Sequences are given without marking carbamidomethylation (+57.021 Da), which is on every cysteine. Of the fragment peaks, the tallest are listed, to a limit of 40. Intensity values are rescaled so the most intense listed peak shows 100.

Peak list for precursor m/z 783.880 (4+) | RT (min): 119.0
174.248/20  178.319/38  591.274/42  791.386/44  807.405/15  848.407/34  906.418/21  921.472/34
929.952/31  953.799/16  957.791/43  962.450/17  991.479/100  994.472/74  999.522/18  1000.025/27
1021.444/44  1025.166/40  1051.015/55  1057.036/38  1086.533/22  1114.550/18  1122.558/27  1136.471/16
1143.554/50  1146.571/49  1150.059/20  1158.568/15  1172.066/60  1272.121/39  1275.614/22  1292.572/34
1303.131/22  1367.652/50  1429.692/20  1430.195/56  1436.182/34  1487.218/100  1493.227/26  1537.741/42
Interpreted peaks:
807.405: y6
1122.558: y19^2+
791.386: z6
848.407: z7 +G
962.450: z8 +N
1146.571: z10 +IA
1275.614: z11 +E
921.472: z16^2+
999.522: z17^2+ +R
1057.036: z18^2+ +D
1114.550: z19^2+ +D
1272.121: z22^2+ +DIS
1429.692: z25^2+ +DVT
991.479: z26^3+ +N
591.274: c6
906.418: c9 +DIS
1021.444: c10 +D
1136.471: c11 +D
1292.572: c12 +R
929.952: c17^2+
994.472: c18^2+ +E
1051.015: c19^2+ +I
1086.533: c20^2+ +A
1143.554: c21^2+ +N
1172.066: c22^2+ +G
1303.131: c24^2+ +YV
1367.652: c25^2+ +E
1436.182: c26^2+ +H
957.791: c26^3+
1000.025: z17^2+ 13C
1430.195: z25^2+ 13C
Plausible peptides: {"SGNDVTDISDDRFPKPPEIANGYVEHLF": 0.99}
Formula: C139H206N36O47
Bond coverage: 16 of 27
Protein match: Haptoglobin-related protein (HPR, P00739)
Protein positions: 22-49
Organism: Homo sapiens
Order not shown by the fragments: S1-G2, D4-T6, D7-S9, F13-P17, Y23-V24, L27-F28

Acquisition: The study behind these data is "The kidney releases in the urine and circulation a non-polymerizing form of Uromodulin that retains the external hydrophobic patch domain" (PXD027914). The sample originates from Homo sapiens. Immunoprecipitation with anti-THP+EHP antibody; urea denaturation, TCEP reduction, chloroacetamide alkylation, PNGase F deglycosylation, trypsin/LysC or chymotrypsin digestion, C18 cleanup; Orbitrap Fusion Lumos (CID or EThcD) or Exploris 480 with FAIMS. Protein digestion was performed with chymotrypsin. For these spectra the fragmentation method was EThcD.